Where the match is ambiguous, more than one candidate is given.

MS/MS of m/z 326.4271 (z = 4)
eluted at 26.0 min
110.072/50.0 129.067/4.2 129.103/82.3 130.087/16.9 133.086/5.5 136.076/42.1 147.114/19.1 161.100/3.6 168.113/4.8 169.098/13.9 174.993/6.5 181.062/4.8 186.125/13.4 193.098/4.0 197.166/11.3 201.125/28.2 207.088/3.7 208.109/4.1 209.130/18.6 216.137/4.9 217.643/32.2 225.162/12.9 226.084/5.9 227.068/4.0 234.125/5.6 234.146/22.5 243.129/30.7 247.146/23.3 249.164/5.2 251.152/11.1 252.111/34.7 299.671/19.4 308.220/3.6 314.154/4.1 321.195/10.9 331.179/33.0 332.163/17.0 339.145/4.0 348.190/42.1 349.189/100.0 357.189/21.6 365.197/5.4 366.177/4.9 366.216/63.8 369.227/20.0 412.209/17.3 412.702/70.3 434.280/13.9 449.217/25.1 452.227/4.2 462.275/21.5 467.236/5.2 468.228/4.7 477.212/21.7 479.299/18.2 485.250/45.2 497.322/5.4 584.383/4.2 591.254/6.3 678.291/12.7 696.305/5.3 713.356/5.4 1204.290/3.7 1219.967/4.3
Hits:
1. KGYIQDLHNSK, probability 99%
Molecular formula: C57H91N17O18
Precursor mass error: +5.0 ppm
Matched intensity: 68%
Taxon: Homo sapiens
Measured neutral mass: 1301.679 Da
Residues the ladder does not order: K1-G2
Marked peaks: immonium H at 110.072 | y1-H2O at 129.103 | y1-NH3 at 130.087 | immonium Y at 136.076 | y1 at 147.114 | b2-H2O at 168.113 | b2-NH3 at 169.098 | b2 at 186.125 | y2-H2O at 216.137 | y4-H2O++ at 234.125 | y2 at 234.146 | y4++ at 243.129 | internal LH at 251.152 | internal HN at 252.111 | y5++ at 299.671 | a3 at 321.195 | b3-H2O at 331.179 | b3-NH3 at 332.163 | internal HNS at 339.145 | y3 at 348.190 | b3 at 349.189 | y6++ at 357.189 | internal LHN at 365.197 | internal DLH at 366.177 | y7-H2O++ at 412.209 | y7-NH3++ at 412.702 | a4 at 434.280 | internal LHNS at 452.227 | b4 at 462.275 | y4-H2O at 467.236 | y4-NH3 at 468.228 | y4 at 485.250 | y6 at 713.356

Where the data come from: Biological source: Homo sapiens. Digestion protease: trypsin. The fragmentation method was HCD.